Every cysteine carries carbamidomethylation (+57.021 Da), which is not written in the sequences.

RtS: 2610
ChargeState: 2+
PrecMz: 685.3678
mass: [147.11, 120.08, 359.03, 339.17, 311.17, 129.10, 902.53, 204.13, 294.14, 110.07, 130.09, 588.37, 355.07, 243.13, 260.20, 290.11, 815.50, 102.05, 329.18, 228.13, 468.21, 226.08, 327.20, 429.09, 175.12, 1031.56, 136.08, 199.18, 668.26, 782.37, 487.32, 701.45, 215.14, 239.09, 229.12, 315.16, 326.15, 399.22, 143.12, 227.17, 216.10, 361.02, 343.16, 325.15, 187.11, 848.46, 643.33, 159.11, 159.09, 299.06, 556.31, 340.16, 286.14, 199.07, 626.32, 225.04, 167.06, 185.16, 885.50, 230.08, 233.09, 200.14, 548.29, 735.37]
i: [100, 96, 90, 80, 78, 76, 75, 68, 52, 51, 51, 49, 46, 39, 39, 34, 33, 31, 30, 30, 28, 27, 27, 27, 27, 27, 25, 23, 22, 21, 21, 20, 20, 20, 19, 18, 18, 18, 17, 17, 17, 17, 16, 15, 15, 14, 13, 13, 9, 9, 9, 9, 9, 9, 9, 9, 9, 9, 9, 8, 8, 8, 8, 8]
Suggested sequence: [Gln->pyro-Glu]-QNLESNLTNLIK [very high]
Molecular formula: C59H100N16O21
Calculated mass: 1368.7249 Da
Precursor error: -2.8 ppm
Share of listed intensity explained: 44%
Backbone bonds with an ion: 9 of 11
Observed mass: 1368.721 Da
Order taken from the database: Q1-N2, N9-L10
Ion assignments: 102.05: imm(E), 129.10: y1-H2O, 130.09: y1-NH3, 147.11: y1, 226.08: b2, 260.20: y2, 311.17: a3, 315.16: int SNL, 329.18: int NLT, 339.17: b3, 468.21: b4, 487.32: y4, 588.37: y5, 701.45: y6, 782.37: b7, 815.50: y7, 885.50: y8-NH3, 902.53: y8, 1031.56: y9

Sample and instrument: Species of origin: Homo sapiens. Recorded for this sample: run type: fraction series; strain: MHCC97H; material: cells; health: hepatocellular carcinoma; method: Q Exactive, data-dependent LC-MS/MS. For these spectra the fragmentation method was HCD.